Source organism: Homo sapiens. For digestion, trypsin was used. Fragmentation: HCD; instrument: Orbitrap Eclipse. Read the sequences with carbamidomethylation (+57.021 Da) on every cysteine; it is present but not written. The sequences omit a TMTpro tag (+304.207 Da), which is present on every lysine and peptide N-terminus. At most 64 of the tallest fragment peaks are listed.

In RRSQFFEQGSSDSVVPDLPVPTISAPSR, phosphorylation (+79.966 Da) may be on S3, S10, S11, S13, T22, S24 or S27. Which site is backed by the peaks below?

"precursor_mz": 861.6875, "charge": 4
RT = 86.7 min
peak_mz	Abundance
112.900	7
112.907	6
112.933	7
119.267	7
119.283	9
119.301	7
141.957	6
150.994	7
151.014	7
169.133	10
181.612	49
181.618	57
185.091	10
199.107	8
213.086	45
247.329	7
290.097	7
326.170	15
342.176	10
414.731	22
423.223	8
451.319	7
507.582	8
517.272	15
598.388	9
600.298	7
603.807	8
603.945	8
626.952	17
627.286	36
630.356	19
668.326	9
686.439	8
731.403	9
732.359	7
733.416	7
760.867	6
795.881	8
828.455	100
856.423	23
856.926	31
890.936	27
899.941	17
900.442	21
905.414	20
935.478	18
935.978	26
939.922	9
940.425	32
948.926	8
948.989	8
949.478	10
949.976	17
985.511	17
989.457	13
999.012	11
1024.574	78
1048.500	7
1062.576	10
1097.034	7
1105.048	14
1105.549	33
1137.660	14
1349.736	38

Looking at b9^3 at 507.582, b6^2 at 603.807 and b7^2 at 668.326, the match is with S3, not with S10. For b9^3 at 507.582, b6^2 at 603.807 and b7^2 at 668.326, S3 gives a match and placement on S11 gives none. S3 accounts for b12^3 at 603.945, b7^2 at 668.326 and b12^2 at 905.414, which S13 cannot do. Site assignment: S3 (RRS(ph)QFFEQGSSDSVVPDLPVPTISAPSR).

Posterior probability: 99%
Explained peaks:
mz,ion
517.27,y5
630.36,y6
731.40,y7
828.46,y8
414.73,y8^2
1024.57,y10
1137.66,y11
1349.74,y13
603.81,b6^2
668.33,b7^2
732.36,b8^2
760.87,b9^2
507.58,b9^3
905.41,b12^2
603.95,b12^3
948.93,b13^2
342.18,y3-NH3
686.44,b3-H3PO4
856.42,b12-H3PO4^2
899.94,b13-H3PO4^2
939.92,b13-H2O^2
949.48,b14-H3PO4^2
989.46,b14-H2O^2
999.01,b15-H3PO4^2
1105.05,b17-H3PO4^2
185.09,internal-PS
199.11,internal-PT
213.09,internal-PD
290.10,internal-SSD
326.17,internal-PDL
423.22,internal-PDLP
856.93,b12-H3PO4^2 13C
900.44,b13-H3PO4^2 13C
949.98,b14-H3PO4^2 13C
1105.55,b17-H3PO4^2 13C